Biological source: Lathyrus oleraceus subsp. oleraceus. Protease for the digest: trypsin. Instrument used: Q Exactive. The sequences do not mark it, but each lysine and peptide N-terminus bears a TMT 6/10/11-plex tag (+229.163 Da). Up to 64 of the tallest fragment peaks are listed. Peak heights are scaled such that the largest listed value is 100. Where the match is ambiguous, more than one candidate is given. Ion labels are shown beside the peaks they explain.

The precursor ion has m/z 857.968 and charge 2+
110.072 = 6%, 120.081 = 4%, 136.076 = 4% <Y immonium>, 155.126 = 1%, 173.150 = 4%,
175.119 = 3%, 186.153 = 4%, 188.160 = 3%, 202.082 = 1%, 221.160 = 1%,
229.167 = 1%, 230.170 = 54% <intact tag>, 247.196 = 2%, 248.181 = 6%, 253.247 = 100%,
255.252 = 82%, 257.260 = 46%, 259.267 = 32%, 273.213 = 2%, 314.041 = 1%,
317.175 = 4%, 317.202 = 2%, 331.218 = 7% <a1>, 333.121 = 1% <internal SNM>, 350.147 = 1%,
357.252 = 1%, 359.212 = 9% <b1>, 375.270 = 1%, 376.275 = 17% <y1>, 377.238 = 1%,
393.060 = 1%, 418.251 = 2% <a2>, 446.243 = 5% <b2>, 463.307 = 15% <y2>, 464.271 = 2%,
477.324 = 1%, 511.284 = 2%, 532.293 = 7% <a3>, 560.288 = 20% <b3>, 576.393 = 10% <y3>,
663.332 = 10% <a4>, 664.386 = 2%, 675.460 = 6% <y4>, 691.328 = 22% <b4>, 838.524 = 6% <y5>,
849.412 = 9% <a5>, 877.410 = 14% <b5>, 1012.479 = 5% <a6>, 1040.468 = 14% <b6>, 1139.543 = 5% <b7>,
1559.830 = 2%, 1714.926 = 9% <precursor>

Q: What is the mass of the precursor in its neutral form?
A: It is 1713.921 Da, since (m/z − 1.00728) × 2 gives that value.

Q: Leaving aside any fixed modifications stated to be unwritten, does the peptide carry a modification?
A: No, none.

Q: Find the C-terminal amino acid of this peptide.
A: Lysine, i.e. K.

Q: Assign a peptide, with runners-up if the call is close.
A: ESNMWYVLSK (confident, 99%)

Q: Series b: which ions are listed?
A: b1, b2, b3, b4, b5, b6 and b7.

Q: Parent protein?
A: NAD-dependent epimerase/dehydratase domain-containing protein (KIW84_010005, A0A9D5B967, Pisum sativum), residues 159 to 168.

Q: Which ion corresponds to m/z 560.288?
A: mz=560.288; ion=b3; description=the first 3 residues (ESN), charge 1+

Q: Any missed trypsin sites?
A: No missed cleavages.